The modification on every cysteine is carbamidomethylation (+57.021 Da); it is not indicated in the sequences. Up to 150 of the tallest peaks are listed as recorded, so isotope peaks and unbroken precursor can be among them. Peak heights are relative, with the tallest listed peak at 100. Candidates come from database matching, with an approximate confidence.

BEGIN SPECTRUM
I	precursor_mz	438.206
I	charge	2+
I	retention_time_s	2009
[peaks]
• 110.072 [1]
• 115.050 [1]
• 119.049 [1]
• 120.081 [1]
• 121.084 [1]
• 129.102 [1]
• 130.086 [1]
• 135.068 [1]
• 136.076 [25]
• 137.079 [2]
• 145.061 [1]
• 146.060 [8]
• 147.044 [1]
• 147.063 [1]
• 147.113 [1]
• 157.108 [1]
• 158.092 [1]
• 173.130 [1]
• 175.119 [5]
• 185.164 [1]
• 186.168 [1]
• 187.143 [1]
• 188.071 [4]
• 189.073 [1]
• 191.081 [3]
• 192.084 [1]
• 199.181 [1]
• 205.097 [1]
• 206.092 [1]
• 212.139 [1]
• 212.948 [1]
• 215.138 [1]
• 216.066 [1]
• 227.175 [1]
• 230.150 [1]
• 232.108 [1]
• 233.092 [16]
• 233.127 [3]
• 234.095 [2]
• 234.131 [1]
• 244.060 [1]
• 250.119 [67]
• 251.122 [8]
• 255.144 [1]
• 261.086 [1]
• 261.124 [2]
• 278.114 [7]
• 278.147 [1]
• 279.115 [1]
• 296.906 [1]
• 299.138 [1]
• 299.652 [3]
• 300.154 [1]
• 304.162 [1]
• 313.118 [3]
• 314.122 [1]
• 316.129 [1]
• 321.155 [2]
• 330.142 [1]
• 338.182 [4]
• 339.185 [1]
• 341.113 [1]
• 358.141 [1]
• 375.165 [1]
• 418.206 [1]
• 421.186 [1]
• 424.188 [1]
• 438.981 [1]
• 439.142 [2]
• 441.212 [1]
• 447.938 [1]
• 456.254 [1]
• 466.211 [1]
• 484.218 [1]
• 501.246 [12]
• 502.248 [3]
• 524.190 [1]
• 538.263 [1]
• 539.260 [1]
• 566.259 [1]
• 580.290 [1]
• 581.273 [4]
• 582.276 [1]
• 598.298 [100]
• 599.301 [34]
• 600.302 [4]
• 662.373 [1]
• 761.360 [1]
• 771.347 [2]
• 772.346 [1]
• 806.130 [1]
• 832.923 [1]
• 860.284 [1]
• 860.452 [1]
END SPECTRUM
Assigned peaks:
m/z 175.119: y1+ +R
m/z 338.182: y2+ +Y
m/z 501.246: y3+ +Y
m/z 598.298: y4+ +P
m/z 299.652: y4++
m/z 761.360: y5+ +Y
m/z 278.114: b2+ +NY
m/z 375.165: b3+ +P
m/z 157.108: y1-H2O+
m/z 158.092: y1-NH3+
m/z 321.155: y2-NH3+
m/z 484.218: y3-NH3+
m/z 580.290: y4-H2O+
m/z 581.273: y4-NH3+
m/z 261.086: b2-NH3+
m/z 358.141: b3-NH3+
m/z 250.119: a2+
m/z 233.127: internal YP-CO
m/z 261.124: internal YP
m/z 424.188: internal YPY
m/z 136.076: immonium Y
m/z 137.079: immonium Y isotope
m/z 234.131: internal YP-CO isotope
m/z 251.122: a2+ isotope
m/z 279.115: b2+ isotope
m/z 300.154: y4++ isotope
m/z 339.185: y2+ isotope
m/z 502.248: y3+ isotope
m/z 582.276: y4-NH3+ isotope
m/z 599.301: y4+ isotope
m/z 600.302: y4+ 2nd isotope
Match: NYPYYR
Certainty: 0.95
Elemental formula: C42H54N10O11 | Monoisotopic mass: 874.3974 Da | Cleavages seen: 5 of 5 | Protein's organism: Homo sapiens | Order not fixed by the main ion series: none

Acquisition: The analysed material came from Homo sapiens. Proteins were subjected to digestion with trypsin. Method used for fragmentation: HCD.